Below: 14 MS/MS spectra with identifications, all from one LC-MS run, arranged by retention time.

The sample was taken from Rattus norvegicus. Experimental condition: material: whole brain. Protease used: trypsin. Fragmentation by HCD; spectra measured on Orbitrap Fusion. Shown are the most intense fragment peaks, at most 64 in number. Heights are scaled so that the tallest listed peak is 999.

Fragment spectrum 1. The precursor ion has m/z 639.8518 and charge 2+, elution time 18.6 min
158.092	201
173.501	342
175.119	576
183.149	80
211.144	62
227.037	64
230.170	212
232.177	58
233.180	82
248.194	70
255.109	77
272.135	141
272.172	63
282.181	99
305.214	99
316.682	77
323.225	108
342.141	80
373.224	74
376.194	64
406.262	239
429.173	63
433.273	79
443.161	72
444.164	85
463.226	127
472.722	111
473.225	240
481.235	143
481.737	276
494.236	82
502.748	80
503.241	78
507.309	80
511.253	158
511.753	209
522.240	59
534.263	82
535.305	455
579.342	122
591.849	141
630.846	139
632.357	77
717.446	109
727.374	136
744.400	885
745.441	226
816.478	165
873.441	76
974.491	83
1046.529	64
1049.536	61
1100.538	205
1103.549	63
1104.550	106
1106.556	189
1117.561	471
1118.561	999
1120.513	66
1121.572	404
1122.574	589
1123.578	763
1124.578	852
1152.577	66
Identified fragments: {"158.092": "y1-NH3", "175.119": "y1", "272.135": "y2-NH3", "282.181": "internal-PLA", "305.214": "tag ion", "376.194": "y3", "406.262": "b1", "463.226": "y4", "507.309": "a2", "534.263": "y5", "535.305": "b2", "630.846": "p-H2O 2+", "632.357": "b3", "717.446": "a4", "727.374": "y7-NH3", "744.400": "y7", "745.441": "b4", "816.478": "b5", "873.441": "y8"}
Suggested sequence: (+304.21)-TEPLASSNR
Match confidence: 99%

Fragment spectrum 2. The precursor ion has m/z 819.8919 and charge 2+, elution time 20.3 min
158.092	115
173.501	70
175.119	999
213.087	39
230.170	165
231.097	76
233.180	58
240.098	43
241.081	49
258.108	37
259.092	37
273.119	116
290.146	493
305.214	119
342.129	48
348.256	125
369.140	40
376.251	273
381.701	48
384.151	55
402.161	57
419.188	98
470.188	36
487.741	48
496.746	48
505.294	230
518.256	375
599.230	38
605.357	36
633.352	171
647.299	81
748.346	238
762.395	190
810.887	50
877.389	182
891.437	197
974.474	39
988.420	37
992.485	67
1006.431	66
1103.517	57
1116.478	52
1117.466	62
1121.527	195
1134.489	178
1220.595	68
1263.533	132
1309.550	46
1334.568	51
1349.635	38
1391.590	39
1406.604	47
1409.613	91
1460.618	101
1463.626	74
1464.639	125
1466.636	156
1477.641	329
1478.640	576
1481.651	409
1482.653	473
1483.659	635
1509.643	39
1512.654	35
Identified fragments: {"158.092": "y1-NH3", "175.119": "y1", "213.087": "internal-ET-H2O", "231.097": "internal-ET", "240.098": "internal-EQ-H2O", "241.081": "internal-EE-H2O", "258.108": "internal-EQ", "259.092": "internal-EE", "273.119": "y2-NH3", "290.146": "y2", "305.214": "tag ion", "348.256": "a1", "376.251": "b1", "402.161": "y3-NH3", "419.188": "y3", "505.294": "b2", "518.256": "y4", "605.357": "a3", "633.352": "b3", "647.299": "y5", "748.346": "y6", "762.395": "b4", "810.887": "p-H2O 2+", "877.389": "y7", "891.437": "b5", "974.474": "b6-H2O", "988.420": "y8-H2O", "992.485": "b6", "1006.431": "y8", "1103.517": "b7-H2O", "1116.478": "y9-H2O", "1117.466": "y9-NH3", "1121.527": "b7", "1134.489": "y9", "1220.595": "b8", "1263.533": "y10", "1349.635": "b9"}
Suggested sequence: (+304.21)-AEQEETEVEDR
Match confidence: 99%

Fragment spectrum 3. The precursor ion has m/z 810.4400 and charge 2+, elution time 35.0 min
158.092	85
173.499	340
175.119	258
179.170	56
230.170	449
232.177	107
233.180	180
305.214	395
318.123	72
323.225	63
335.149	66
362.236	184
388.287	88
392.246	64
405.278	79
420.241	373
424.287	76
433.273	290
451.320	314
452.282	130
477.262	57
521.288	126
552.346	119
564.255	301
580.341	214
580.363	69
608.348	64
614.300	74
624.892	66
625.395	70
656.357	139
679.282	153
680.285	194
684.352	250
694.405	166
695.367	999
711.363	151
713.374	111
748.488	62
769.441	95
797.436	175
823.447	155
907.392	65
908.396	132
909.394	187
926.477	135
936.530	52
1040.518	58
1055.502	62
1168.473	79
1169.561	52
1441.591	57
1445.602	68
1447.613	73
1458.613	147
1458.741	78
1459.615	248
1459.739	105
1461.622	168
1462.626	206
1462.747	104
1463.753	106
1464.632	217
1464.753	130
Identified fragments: {"305.214": "tag ion", "392.246": "a1", "420.241": "b1", "451.320": "y1", "521.288": "b2", "580.363": "y2", "656.357": "a3", "684.352": "b3", "694.405": "y3", "769.441": "a4", "797.436": "b4", "823.447": "y4", "926.477": "b5", "936.530": "y5", "1040.518": "b6", "1169.561": "b7"}
Suggested sequence: (+304.21)-DTYIENEK(+304.21)
Match confidence: 99%
Further peaks fit a co-eluting peptide: (+304.21)-FSGDLDDQTC(+57.02)R, 2+, precursor 809.38. Ions: y1 175.119, y2 335.149, y4 564.255, y5 679.282, b4 711.363, y7 907.392

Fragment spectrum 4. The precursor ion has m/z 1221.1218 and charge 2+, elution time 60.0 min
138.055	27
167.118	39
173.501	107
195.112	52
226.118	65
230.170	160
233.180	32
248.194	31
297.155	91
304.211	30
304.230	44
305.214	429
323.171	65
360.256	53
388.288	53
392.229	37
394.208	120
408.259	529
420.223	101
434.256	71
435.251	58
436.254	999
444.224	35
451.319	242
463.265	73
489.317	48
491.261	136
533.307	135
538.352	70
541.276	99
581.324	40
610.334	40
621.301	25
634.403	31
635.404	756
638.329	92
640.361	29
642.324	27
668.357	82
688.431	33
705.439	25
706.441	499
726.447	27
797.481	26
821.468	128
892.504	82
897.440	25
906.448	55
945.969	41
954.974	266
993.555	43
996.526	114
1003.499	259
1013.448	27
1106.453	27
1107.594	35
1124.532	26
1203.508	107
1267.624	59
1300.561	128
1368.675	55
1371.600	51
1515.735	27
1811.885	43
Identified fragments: {"167.118": "internal-PP-CO", "195.112": "internal-PP", "226.118": "internal-PQ", "297.155": "internal-PQA", "305.214": "tag ion", "323.171": "internal-PPQ", "394.208": "internal-PPQA", "408.259": "a1", "420.223": "internal-PPPQ", "436.254": "b1", "444.224": "internal-PQAF", "451.319": "y1", "491.261": "internal-PPPQA", "533.307": "b2", "538.352": "y2", "541.276": "internal-PPQAF", "635.404": "y3", "638.329": "internal-PPPQAF", "642.324": "internal-PPQAFT", "688.431": "y4-H2O", "706.441": "y4", "821.468": "y5", "892.504": "y6", "897.440": "y14-H2O 2+", "906.448": "y14 2+", "945.969": "y15-H2O 2+", "954.974": "y15 2+", "993.555": "y7", "1003.499": "y16 2+", "1107.594": "y8", "1267.624": "y9", "1368.675": "y10", "1515.735": "y11", "1811.885": "y14"}
Suggested sequence: (+304.21)-MPPPQAFTC(+57.02)NTADAPSK(+304.21)
Match confidence: 99%

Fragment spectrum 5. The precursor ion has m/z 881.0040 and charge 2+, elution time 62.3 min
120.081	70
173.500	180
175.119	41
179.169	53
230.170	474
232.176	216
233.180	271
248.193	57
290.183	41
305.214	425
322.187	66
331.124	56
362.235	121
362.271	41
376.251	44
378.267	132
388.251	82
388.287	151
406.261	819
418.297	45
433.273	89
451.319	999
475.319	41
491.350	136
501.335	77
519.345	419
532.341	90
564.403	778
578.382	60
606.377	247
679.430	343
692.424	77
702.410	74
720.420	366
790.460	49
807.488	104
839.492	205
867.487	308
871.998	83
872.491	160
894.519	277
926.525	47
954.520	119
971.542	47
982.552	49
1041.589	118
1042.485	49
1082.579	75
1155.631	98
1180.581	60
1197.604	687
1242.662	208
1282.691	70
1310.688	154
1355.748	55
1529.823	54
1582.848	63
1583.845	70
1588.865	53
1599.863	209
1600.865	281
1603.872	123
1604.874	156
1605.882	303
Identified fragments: {"120.081": "F immonium", "305.214": "tag ion", "331.124": "internal-SQD", "378.267": "a1", "406.261": "b1", "451.319": "y1", "491.350": "a2", "501.335": "b2-H2O", "519.345": "b2", "564.403": "y2", "578.382": "a3", "606.377": "b3", "679.430": "y3", "692.424": "a4", "702.410": "b4-H2O", "720.420": "b4", "790.460": "y4-NH3", "807.488": "y4", "839.492": "a5", "867.487": "b5", "871.998": "p-H2O 2+", "872.491": "p-NH3 2+", "894.519": "y5", "926.525": "a6", "954.520": "b6", "1041.589": "y6", "1082.579": "b7", "1155.631": "y7", "1180.581": "b8-NH3", "1197.604": "b8", "1242.662": "y8", "1282.691": "a9", "1310.688": "b9", "1355.748": "y9"}
Suggested sequence: (+304.21)-TISNFSQDIK(+304.21)
Match confidence: 99%

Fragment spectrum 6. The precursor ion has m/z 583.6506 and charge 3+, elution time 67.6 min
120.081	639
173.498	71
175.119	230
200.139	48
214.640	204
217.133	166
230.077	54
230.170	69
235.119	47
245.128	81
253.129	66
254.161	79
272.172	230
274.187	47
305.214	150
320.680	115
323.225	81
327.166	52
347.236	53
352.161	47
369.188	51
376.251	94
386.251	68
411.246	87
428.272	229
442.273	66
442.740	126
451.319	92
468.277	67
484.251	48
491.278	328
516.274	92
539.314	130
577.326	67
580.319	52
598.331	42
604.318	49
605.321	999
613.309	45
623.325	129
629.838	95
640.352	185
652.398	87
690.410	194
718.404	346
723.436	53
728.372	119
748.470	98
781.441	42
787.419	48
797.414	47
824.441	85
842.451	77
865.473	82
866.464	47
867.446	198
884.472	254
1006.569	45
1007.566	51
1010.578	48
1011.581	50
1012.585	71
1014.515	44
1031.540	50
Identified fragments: {"120.081": "F immonium", "175.119": "y1", "214.640": "y3 2+", "217.133": "internal-FP-CO", "230.077": "internal-DN", "245.128": "internal-FP", "254.161": "y2-H2O", "272.172": "y2", "305.214": "tag ion", "320.680": "y5 2+", "369.188": "internal-PDR", "376.251": "b1", "411.246": "y3-NH3", "428.272": "y3", "442.740": "y7 2+", "491.278": "b2", "516.274": "y8 2+", "577.326": "a3", "605.321": "b3", "613.309": "internal-PFPDR", "623.325": "y5-NH3", "629.838": "y10 2+", "640.352": "y5", "690.410": "a4", "718.404": "b4", "787.419": "y6", "865.473": "b5", "866.464": "y7-H2O", "867.446": "y7-NH3", "884.472": "y7", "1014.515": "y8-NH3", "1031.540": "y8"}
Suggested sequence: (+304.21)-ADNIFPFPDRPR
Match confidence: 99%

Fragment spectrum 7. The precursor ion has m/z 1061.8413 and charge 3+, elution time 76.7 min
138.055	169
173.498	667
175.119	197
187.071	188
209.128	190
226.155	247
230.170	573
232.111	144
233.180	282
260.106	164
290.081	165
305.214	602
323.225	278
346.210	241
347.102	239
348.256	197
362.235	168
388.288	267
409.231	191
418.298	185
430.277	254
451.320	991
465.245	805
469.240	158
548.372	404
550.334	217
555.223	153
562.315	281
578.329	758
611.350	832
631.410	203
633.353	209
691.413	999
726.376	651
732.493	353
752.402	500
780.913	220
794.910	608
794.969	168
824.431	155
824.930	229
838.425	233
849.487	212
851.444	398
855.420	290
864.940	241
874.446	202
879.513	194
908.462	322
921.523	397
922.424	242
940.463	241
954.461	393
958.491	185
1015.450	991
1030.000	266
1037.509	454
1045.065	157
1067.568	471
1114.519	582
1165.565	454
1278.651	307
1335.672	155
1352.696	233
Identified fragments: {"187.071": "internal-GE", "232.111": "internal-C(+57.02)V-CO", "260.106": "internal-C(+57.02)V", "290.081": "internal-C(+57.02)E", "305.214": "tag ion", "347.102": "internal-C(+57.02)GE", "451.320": "y1", "465.245": "b1", "550.334": "a2", "578.329": "b2", "611.350": "y2", "691.413": "b3", "726.376": "y3", "851.444": "b4", "855.420": "y4", "908.462": "b5", "1015.450": "y5", "1037.509": "b6", "1114.519": "y6", "1165.565": "b7", "1278.651": "b8", "1335.672": "b9"}
Suggested sequence: (+304.21)-C(+57.02)ILC(+57.02)GEQLGM(+15.99)LGSAC(+57.02)VVC(+57.02)EDC(+57.02)K(+304.21)
Match confidence: 90%

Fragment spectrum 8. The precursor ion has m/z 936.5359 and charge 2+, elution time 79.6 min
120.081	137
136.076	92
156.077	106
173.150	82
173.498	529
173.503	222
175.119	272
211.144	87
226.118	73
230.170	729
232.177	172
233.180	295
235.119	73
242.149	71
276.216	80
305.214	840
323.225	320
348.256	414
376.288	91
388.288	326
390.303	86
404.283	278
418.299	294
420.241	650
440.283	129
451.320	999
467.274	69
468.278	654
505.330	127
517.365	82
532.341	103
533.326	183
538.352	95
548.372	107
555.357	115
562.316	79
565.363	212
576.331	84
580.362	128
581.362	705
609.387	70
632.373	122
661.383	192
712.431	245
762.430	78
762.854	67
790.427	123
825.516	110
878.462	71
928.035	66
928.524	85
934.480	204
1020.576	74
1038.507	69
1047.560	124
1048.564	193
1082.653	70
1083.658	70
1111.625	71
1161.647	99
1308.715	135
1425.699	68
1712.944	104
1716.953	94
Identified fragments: {"120.081": "F immonium", "305.214": "tag ion", "420.241": "b1", "451.320": "y1", "505.330": "a2", "533.326": "b2", "565.363": "y2", "661.383": "b3", "712.431": "y3", "762.430": "a4", "790.427": "b4", "825.516": "y4", "928.035": "p-NH3 2+", "934.480": "b6", "1047.560": "b7", "1082.653": "y7", "1083.658": "y7 isotope"}
Suggested sequence: (+304.21)-DLQESGLIFNK(+304.21)
Match confidence: 99%

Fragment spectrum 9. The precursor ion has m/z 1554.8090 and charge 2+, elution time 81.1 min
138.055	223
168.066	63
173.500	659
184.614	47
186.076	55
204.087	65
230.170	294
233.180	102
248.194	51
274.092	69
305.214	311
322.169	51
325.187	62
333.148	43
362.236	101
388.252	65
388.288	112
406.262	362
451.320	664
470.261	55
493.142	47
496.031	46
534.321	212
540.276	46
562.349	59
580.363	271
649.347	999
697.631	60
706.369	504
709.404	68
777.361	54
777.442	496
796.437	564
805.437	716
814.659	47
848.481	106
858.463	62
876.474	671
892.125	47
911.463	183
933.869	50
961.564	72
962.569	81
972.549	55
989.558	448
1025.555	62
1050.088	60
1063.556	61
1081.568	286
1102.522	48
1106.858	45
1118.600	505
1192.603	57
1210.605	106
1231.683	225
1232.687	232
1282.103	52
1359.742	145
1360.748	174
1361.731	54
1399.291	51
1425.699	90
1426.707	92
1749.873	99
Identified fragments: {"305.214": "tag ion", "325.187": "internal-PLN", "406.262": "b1", "451.320": "y1", "534.321": "b2", "540.276": "internal-PLNSQ", "562.349": "y2-H2O", "580.363": "y2", "649.347": "b3", "706.369": "b4", "709.404": "y3", "777.442": "a5", "796.437": "y4", "805.437": "b5", "848.481": "a6", "858.463": "b6-H2O", "876.474": "b6", "911.463": "y5", "961.564": "a7", "962.569": "a7 isotope", "989.558": "b7", "1063.556": "y7-H2O", "1081.568": "y7", "1118.600": "b8", "1192.603": "y8-H2O", "1210.605": "y8", "1231.683": "b9", "1232.687": "b9 isotope", "1359.742": "b10", "1360.748": "b10 isotope", "1425.699": "y10", "1426.707": "y10 isotope", "1749.873": "y13"}
Suggested sequence: (+304.21)-TQDGVALEIQPLNSQEGLDSEEK(+304.21)
Match confidence: 99%

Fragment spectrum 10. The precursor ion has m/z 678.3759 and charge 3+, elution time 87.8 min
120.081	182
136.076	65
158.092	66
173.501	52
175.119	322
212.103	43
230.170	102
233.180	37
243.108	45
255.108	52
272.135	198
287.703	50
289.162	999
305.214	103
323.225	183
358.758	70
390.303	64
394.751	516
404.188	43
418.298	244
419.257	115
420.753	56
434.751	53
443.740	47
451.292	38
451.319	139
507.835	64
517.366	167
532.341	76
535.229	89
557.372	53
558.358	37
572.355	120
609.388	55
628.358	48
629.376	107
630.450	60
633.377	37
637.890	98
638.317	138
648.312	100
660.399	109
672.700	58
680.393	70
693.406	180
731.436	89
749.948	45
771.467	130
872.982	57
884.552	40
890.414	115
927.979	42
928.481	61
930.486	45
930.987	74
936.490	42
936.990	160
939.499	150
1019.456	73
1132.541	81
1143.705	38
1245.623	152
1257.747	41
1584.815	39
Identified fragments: {"158.092": "y1-NH3", "175.119": "y1", "243.108": "internal-NQ", "272.135": "y2-NH3", "287.703": "b2 2+", "289.162": "y2", "305.214": "tag ion", "390.303": "a1", "394.751": "b4 2+", "404.188": "y3", "418.298": "b1", "451.292": "b5 2+", "507.835": "b6 2+", "535.229": "y4", "557.372": "b2-NH3", "572.355": "b7 2+", "629.376": "b8 2+", "648.312": "y5", "672.700": "p-NH3 3+", "693.406": "b9 2+", "749.948": "b10 2+", "771.467": "b4-NH3", "872.982": "b12 2+", "884.552": "b5-NH3", "890.414": "y7", "1019.456": "y8", "1132.541": "y9", "1143.705": "b7", "1245.623": "y10", "1257.747": "b8"}
Suggested sequence: (+304.21)-IRVDILENQLMDNR
Match confidence: 99%

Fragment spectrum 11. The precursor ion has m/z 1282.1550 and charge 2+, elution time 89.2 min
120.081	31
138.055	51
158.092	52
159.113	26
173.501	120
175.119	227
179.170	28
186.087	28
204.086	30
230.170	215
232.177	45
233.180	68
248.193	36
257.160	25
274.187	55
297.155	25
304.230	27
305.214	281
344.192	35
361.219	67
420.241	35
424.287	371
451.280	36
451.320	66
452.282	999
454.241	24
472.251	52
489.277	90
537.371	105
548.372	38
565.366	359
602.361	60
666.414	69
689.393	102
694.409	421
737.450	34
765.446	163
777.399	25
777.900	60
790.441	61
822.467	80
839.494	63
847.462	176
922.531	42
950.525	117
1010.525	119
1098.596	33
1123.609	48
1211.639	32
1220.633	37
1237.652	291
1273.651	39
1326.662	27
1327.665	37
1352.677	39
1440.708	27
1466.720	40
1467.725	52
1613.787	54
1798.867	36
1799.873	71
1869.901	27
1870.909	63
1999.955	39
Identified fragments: {"120.081": "F immonium", "158.092": "y1-NH3", "175.119": "y1", "186.087": "internal-GQ", "257.160": "y2-NH3", "274.187": "y2", "305.214": "tag ion", "344.192": "y3-NH3", "361.219": "y3", "424.287": "a1", "452.282": "b1", "472.251": "y4-NH3", "489.277": "y4", "537.371": "a2", "565.366": "b2", "602.361": "y5", "666.414": "a3", "689.393": "y6", "694.409": "b3", "737.450": "a4", "765.446": "b4", "790.441": "y7", "822.467": "b5", "847.462": "y8", "922.531": "a6", "950.525": "b6", "1010.525": "y9", "1123.609": "y10", "1211.639": "b8", "1220.633": "y11-NH3", "1237.652": "y11", "1273.651": "p-NH3 2+", "1326.662": "b9", "1327.665": "b9 isotope", "1352.677": "y12", "1440.708": "b10", "1466.720": "y13", "1467.725": "y13 isotope", "1613.787": "y14", "1798.867": "y16", "1799.873": "y16 isotope", "1869.901": "y17"}
Suggested sequence: (+304.21)-FIEAGQFNDNLYGTSIQSVR
Match confidence: 99%

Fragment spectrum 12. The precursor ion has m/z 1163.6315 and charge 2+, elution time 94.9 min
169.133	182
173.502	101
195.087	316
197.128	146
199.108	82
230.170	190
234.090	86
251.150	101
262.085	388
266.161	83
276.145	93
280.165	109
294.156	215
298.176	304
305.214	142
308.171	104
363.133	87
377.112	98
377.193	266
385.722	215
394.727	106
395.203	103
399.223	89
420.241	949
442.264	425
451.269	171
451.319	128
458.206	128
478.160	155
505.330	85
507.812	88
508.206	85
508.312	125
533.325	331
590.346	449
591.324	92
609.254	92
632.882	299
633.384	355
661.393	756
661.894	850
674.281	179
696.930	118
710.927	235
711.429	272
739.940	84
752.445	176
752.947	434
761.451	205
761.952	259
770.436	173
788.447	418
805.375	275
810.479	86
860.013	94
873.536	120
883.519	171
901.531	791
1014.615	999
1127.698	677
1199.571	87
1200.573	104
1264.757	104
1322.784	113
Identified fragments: {"169.133": "internal-PV-CO", "195.087": "internal-HG", "197.128": "internal-PV", "199.108": "internal-PT", "234.090": "internal-TC(+57.02)-CO", "251.150": "internal-IH", "262.085": "internal-TC(+57.02)", "280.165": "internal-VTP-H2O", "294.156": "internal-HGV", "298.176": "internal-VTP", "305.214": "tag ion", "308.171": "internal-IHG", "363.133": "internal-TC(+57.02)T", "377.112": "internal-C(+57.02)TD", "395.203": "internal-HGVT", "399.223": "internal-TPVT", "420.241": "b1", "458.206": "internal-PVTC(+57.02)", "478.160": "internal-TC(+57.02)TD", "505.330": "a2", "508.206": "y4", "533.325": "b2", "590.346": "b3", "609.254": "y5", "632.882": "b9 2+", "633.384": "b9 2+ isotope", "661.393": "b10 2+", "661.894": "b10 2+ isotope", "674.281": "internal-PVTC(+57.02)TD", "710.927": "b11 2+", "711.429": "b11 2+ isotope", "752.445": "b12-H2O 2+", "761.451": "b12 2+", "761.952": "b12 2+ isotope", "770.436": "b5-H2O", "788.447": "b5", "805.375": "y7", "873.536": "a6", "883.519": "b6-H2O", "901.531": "b6", "1014.615": "b7", "1127.698": "b8", "1199.571": "y11", "1200.573": "y11 isotope", "1264.757": "b9"}
Suggested sequence: (+304.21)-DLGPTLLIHGVTPVTC(+57.02)TDL
Match confidence: 99%

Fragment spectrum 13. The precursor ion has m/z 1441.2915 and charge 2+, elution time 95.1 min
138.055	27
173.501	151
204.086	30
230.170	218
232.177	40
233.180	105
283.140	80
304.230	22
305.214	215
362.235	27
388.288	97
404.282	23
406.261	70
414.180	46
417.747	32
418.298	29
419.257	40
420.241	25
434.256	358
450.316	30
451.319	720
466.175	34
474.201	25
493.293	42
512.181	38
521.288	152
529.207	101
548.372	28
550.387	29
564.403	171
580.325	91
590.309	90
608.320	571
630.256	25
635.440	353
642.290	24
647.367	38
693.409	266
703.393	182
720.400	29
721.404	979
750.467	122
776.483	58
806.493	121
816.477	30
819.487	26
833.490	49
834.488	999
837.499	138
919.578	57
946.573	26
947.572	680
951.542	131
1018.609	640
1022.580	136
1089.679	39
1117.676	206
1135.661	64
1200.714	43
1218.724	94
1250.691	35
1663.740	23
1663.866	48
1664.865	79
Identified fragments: {"283.140": "internal-PAN", "305.214": "tag ion", "406.261": "a1", "414.180": "internal-PANM", "434.256": "b1", "451.319": "y1", "474.201": "internal-NMDL", "493.293": "a2", "521.288": "b2", "529.207": "internal-PANMD", "564.403": "y2", "580.325": "a3", "590.309": "b3-H2O", "608.320": "b3", "635.440": "y3", "642.290": "internal-PANMDL", "693.409": "a4", "703.393": "b4-H2O", "721.404": "b4", "750.467": "y4", "806.493": "a5", "816.477": "b5-H2O", "819.487": "y5-H2O", "834.488": "b5", "837.499": "y5", "919.578": "a6", "947.572": "b6", "951.542": "y6", "1018.609": "b7", "1022.580": "y7", "1089.679": "a8", "1117.676": "b8", "1135.661": "y8", "1200.714": "b9-H2O", "1218.724": "b9", "1250.691": "y9", "1663.866": "y13", "1664.865": "y13 isotope"}
Suggested sequence: (+304.21)-ESSLILAVTPANMDLANSDALK(+304.21)
Match confidence: 99%

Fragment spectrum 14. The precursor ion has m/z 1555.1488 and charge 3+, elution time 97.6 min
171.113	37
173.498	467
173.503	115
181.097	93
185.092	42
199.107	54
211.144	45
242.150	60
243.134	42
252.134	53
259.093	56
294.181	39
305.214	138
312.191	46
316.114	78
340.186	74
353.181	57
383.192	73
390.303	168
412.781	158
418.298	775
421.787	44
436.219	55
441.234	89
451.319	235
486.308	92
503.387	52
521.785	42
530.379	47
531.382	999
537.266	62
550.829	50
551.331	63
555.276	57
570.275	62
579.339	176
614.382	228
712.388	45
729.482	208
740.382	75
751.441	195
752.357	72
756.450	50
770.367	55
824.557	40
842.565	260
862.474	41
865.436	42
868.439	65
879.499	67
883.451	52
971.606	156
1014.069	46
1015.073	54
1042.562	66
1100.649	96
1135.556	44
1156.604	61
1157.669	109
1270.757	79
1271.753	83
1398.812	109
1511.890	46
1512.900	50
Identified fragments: {"171.113": "internal-GL", "181.097": "internal-PT-H2O", "185.092": "internal-PS", "199.107": "internal-PT", "211.144": "internal-IP", "242.150": "internal-LQ", "243.134": "internal-LE", "259.093": "internal-EE", "294.181": "internal-IPT-H2O", "305.214": "tag ion", "312.191": "internal-IPT", "316.114": "internal-EEG", "340.186": "internal-PLE", "383.192": "internal-PSPT", "390.303": "a1", "418.298": "b1", "441.234": "internal-PTLE", "451.319": "y1", "503.387": "a2", "521.785": "y5 2+", "531.382": "b2", "555.276": "internal-PSPTAT", "570.275": "internal-PTLEE", "614.382": "y2", "729.482": "b4", "751.441": "y3", "824.557": "b5-H2O", "842.565": "b5", "862.474": "y4-NH3", "879.499": "y4", "971.606": "b6", "1042.562": "y5", "1100.649": "b7", "1135.556": "y16 2+", "1156.604": "y6", "1157.669": "b8", "1270.757": "b9", "1271.753": "b9 isotope", "1398.812": "b10", "1511.890": "b11", "1512.900": "b11 isotope"}
Suggested sequence: (+304.21)-IIPTLEEGLQLPSPTATSQLPLESDAVEC(+57.02)LNYQHYK(+304.21)
Match confidence: 90%